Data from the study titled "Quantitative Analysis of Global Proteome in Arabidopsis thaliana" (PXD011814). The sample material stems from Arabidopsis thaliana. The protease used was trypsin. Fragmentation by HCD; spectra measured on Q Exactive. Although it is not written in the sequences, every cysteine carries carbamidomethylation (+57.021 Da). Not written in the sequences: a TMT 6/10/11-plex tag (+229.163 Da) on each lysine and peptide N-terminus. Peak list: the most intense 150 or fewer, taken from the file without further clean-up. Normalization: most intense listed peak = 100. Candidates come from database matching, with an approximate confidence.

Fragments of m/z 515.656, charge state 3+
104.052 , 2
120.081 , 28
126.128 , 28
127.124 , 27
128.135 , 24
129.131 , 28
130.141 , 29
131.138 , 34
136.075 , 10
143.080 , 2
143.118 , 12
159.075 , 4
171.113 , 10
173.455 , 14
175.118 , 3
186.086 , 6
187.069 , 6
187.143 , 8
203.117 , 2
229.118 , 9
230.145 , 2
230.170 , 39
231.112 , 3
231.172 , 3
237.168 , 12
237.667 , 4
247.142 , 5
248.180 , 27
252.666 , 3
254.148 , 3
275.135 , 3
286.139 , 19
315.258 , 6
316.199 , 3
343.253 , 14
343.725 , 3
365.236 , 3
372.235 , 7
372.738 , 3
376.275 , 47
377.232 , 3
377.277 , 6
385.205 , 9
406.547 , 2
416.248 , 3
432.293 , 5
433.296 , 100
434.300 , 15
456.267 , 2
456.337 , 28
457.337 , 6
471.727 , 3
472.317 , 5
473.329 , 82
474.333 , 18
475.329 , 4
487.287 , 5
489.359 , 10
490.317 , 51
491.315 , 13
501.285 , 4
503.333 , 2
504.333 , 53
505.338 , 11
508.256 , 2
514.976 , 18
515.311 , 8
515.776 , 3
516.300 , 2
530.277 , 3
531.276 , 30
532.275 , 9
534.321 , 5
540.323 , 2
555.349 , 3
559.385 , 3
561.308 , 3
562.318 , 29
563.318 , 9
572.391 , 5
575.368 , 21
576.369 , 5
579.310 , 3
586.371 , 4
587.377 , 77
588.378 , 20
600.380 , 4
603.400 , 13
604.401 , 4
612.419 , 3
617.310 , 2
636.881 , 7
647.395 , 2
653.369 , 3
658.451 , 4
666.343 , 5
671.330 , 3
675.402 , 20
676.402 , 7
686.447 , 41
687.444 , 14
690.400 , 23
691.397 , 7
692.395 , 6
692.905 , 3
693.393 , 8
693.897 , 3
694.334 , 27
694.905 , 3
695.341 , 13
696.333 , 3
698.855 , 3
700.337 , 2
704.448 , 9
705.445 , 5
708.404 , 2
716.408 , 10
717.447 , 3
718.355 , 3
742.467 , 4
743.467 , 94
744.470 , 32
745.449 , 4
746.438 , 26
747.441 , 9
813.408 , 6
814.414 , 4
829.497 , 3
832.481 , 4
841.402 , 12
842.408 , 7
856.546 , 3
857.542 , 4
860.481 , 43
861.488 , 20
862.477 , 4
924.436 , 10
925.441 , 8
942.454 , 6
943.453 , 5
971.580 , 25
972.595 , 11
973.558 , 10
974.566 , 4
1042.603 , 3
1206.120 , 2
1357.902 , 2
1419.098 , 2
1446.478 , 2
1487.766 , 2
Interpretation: FNAIANLVPK, confident, 99%
Mods: only the fixed ones
Chemical formula: C67[13C]8H123N15[15N]2O17
Calculated mass: 1543.9492 Da
Intensity explained: 33%
Backbone bonds with an ion: 7 of 9
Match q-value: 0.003
Peak identities: immonium F = 120.081; tag reporter = 126.128; tag reporter = 127.124; tag reporter = 128.135; tag reporter = 129.131; tag reporter = 130.141; tag reporter = 131.138; cleaved tag = 230.170; cleaved tag isotope = 231.172; y2++ = 237.168; y2++ isotope = 237.667; y1 = 376.275; y1 isotope = 377.277; y2 = 473.329; y2 isotope = 474.333; a3 = 534.321; b3 = 562.318; b3 isotope = 563.318; y3 = 572.391; b4 = 675.402; b4 isotope = 676.402; b5 = 746.438; b5 isotope = 747.441; a6 = 832.481; b6 = 860.481; b6 isotope = 861.488; b7 = 973.558; b7 isotope = 974.566